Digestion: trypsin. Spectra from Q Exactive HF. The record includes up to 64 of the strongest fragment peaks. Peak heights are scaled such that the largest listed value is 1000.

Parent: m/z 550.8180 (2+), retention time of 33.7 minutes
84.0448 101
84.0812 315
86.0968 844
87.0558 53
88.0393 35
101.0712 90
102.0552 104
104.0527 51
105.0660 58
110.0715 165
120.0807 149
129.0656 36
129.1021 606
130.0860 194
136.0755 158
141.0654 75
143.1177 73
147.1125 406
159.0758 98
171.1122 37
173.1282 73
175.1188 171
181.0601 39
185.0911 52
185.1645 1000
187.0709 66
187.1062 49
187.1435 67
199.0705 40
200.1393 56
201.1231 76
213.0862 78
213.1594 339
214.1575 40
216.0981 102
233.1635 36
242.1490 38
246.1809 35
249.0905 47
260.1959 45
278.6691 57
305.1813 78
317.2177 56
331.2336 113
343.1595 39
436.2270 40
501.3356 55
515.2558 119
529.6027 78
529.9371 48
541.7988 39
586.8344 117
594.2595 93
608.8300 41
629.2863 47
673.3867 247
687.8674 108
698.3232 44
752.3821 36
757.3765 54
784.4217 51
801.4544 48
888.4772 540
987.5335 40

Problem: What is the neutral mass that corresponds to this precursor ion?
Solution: 1099.621 Da [(m/z − 1.00728) × 2].

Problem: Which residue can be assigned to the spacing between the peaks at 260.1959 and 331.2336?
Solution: The residue matching the gap of 71.0377 is alanine (A), residue mass 71.0371.

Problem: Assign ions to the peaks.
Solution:
84.04  imm(Q-NH3)
84.08  imm(K-NH3)
86.10  imm(L/I)
88.04  imm(D)
101.07  imm(Q)
129.10  y1-H2O
130.09  y1-NH3
143.12  internal AV-CO
147.11  y1
159.08  internal DA-CO
171.11  internal AV
185.16  a2
187.07  internal DA
187.11  internal VS
213.16  b2
216.10  internal SQ
242.15  internal AVA
260.20  y2
331.23  y3
343.16  internal GDAV
436.23  y9-NH3 2+
501.34  y5
673.39  y7
784.42  y8-NH3
888.48  y9

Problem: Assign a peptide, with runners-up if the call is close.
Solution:
#1 LVSQGDAVAIK [high]

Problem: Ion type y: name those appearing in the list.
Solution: y1, y2, y3, y5, y7 and y9.

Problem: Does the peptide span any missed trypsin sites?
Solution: None.

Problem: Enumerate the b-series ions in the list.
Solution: b2.

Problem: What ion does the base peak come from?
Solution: m/z 185.1645 is assigned as a2, that is, the first 2 residues (LV), charge 1+, minus CO.